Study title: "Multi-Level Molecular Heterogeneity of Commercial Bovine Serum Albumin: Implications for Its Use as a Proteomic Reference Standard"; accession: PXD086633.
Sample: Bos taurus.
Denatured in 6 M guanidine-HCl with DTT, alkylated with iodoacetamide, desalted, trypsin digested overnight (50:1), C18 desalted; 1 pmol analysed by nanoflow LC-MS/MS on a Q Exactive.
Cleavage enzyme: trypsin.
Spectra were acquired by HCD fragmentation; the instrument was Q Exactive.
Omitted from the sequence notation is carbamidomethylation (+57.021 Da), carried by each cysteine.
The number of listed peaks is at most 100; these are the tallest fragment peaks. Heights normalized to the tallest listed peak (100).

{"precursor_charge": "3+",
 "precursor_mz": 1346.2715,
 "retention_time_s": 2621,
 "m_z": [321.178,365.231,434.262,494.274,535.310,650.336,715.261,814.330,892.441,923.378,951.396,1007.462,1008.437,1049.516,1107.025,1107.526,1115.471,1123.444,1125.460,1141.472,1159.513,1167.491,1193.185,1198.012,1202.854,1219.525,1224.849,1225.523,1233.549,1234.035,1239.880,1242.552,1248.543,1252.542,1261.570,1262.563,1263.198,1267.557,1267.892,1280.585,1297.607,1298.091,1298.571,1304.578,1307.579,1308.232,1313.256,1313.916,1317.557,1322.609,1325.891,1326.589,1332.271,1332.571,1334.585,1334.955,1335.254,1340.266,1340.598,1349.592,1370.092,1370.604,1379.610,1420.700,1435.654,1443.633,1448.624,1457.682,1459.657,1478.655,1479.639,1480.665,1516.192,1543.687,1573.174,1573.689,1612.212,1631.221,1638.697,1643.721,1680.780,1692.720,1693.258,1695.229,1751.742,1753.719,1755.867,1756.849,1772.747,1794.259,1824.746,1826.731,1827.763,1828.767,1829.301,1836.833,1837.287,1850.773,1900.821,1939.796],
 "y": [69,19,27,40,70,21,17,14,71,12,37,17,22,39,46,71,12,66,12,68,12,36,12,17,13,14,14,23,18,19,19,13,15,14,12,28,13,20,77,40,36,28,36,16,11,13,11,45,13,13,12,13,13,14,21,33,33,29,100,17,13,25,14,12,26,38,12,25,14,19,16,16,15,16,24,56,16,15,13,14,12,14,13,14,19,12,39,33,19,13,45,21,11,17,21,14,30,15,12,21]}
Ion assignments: 321.178 is y3 +SSK, 434.262 is y4 +I, 535.310 is y5 +T, 650.336 is y6 +D, 892.441 is y8 +NQ, 1007.462 is y9 +D, 1167.491 is y10 +C, 1280.585 is y11 +I, 1443.633 is y12 +Y, 1755.867 is y15 +LAK, 1049.516 is y18^2+ +RAD, 1107.025 is y19^2+ +D, 1457.682 is y25^2+, 1543.687 is y27^2+ +GD, 1612.212 is y28^2+ +H, 1900.821 is y32^2+, 1267.557 is y32^3+, 365.231 is b3 +VHK, 494.274 is b4 +E, 814.330 is b6 +CC, 951.396 is b7 +H, 1123.444 is b9 +GD, 1349.592 is b11 +LL, 1478.655 is b12 +E, 1638.697 is b13 +C, 1824.746 is b15 +AD, 1939.796 is b16 +D, 1141.472 is b19^2+ +RAD, 1198.012 is b20^2+ +L, 1233.549 is b21^2+ +A, 1435.654 is b24^2+ +KYI, 1573.174 is b26^2+ +CD, 1751.742 is b29^2+ +NQD, 1262.563 is y11-H2O, 1827.763 is y31-H2O^2+, 1332.571 is b11-NH3, 1692.720 is b14-NH3, 1370.092 is b23-H2O^2+, 1370.604 is b23-NH3^2+, 1340.266 is p-H2O^3+, 1340.598 is p-NH3^3+, 1107.526 is y19^2+ isotope, 1267.892 is y32^3+ isotope, 1573.689 is b26^2+ isotope
Peptide: VHKECCHGDLLECADDRADLAKYICDNQDTISSK (prob. 99%)
Molecular formula: C164H262N50O61S4
Matched intensity: 61%
Backbone bonds with an ion: 23 of 33
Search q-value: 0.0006
Source protein: Albumin (ALB, P02769)
Species: Bos taurus
Observed mass: 4035.793 Da
Residues whose order the peaks leave open: V1-H2, G8-D9, A14-D15, R17-D19, N27-Q28, S32-K34